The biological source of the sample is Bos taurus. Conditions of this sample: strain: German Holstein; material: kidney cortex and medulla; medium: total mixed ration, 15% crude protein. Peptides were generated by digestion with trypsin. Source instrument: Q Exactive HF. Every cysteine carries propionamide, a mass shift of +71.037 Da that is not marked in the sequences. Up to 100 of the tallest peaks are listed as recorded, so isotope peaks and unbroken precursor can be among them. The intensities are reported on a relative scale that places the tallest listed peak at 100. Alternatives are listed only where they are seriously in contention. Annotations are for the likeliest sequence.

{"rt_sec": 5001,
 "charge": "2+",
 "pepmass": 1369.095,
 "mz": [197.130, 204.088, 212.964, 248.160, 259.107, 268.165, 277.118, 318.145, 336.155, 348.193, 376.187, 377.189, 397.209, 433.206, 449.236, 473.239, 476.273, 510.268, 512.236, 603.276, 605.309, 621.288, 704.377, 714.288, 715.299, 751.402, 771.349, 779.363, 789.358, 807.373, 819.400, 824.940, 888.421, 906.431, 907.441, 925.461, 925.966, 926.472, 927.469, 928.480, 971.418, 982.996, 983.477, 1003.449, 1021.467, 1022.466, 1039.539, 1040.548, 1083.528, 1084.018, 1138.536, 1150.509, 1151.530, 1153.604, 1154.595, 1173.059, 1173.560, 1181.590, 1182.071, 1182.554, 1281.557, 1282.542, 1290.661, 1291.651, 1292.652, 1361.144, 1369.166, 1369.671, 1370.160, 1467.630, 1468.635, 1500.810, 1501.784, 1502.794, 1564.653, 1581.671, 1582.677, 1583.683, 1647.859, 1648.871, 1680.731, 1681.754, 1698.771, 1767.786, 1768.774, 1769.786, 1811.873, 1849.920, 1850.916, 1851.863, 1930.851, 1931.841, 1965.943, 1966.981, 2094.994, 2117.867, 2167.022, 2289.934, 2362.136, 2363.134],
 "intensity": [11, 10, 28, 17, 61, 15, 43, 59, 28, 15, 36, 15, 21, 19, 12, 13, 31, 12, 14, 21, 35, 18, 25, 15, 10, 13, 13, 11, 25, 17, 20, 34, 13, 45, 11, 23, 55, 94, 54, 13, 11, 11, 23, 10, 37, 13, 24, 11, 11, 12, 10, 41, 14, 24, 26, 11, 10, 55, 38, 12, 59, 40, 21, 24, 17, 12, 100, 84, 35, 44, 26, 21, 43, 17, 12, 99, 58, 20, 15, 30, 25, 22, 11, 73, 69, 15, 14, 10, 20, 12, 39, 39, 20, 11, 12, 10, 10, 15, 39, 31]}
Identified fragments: y2 248.160, b3-H2O 318.145, b3 336.155, int. FLGD 433.206, b4 449.236, y4 476.273, b6-H2O 603.276, y5 605.309, b6 621.288, y6 704.377, b7-H2O 789.358, b7 807.373, y7 819.400, y8-H2O 888.421, y8 906.431, y8 isotope 907.441, y9-H2O 1003.449, y9 1021.467, y9 isotope 1022.466, b10-H2O 1138.536, y10 1150.509, y11 1281.557, y12 1467.630, y12 isotope 1468.635, y13-NH3 1564.653, y13 1581.671, y13 isotope 1582.677, y13 2nd isotope 1583.683, y14 1680.731, y15 1767.786, y16 1930.851, y16 isotope 1931.841
ID: STFLGDWYSVNWMEDSDVEDLTK
ID confidence: 0.90
Close rivals: none in contention
Mods: none
Chemical formula: C122H173N27O43S
Bonds covered: 17 of 22
Stretches of unproven order: S1-F3, G5-D6, D20-L21, T22-K23